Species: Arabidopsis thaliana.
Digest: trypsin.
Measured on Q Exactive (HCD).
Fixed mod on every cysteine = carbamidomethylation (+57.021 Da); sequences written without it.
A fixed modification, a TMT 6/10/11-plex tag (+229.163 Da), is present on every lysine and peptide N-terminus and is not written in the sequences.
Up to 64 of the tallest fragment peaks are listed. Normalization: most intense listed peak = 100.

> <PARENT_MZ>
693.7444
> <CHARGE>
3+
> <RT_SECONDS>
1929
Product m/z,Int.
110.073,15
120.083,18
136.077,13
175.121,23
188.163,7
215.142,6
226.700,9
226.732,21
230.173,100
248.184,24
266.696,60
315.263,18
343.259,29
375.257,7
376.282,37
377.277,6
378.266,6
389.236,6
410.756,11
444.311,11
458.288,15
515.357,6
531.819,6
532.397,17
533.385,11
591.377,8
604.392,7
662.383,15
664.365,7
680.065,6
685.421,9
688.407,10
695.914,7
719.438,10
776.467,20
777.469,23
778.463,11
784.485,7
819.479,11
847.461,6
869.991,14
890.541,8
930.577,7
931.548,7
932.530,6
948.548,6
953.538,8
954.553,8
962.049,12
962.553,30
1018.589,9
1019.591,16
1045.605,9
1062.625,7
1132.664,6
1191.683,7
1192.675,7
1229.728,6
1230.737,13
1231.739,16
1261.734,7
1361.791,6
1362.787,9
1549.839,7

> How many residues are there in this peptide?
A total of 14 residues.

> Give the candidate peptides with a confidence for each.
LTFQGIELETADKR
Confidence: high

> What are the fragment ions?
175.12 is y1 +R, 266.70 is y2^2 +K, 948.55 is y6, 343.26 is b1 +L, 444.31 is b2 +T, 591.38 is b3 +F, 719.44 is b4 +Q, 776.47 is b5 +G, 1018.59 is b7 +IE, 1361.79 is b10 +LET, 515.36 is y2-NH3, 315.26 is a1, 120.08 is immonium F, 230.17 is tag ion, 1362.79 is b10 isotope

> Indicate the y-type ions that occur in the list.
y1, y2 and y6.

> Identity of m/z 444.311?
Ion b2 is the peak at m/z 444.311: the first 2 residues (LT), charge 1+.

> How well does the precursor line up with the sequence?
Theoretical m/z 693.7332; mass error +16.2 ppm.

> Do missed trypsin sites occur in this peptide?
1 found, after K13.